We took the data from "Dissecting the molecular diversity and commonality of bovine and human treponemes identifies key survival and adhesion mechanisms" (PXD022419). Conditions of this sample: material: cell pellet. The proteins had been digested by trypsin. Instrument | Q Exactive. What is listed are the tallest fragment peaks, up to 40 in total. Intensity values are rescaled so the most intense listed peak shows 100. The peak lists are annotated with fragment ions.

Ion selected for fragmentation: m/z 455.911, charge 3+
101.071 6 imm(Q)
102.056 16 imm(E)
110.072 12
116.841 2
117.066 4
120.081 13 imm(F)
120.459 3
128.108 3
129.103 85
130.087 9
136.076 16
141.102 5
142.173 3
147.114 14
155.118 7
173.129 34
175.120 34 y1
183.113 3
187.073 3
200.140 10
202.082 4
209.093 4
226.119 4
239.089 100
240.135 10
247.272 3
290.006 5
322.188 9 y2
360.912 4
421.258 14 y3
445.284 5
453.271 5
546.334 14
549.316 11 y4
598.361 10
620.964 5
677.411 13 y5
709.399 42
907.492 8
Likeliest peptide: KSGGETEKQVFR, 99%
Modified residues: none | Monoisotopic mass: 1364.7048 Da | Backbone bonds with an ion: 5 of 11 | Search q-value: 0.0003 | Measured neutral mass: 1364.711 Da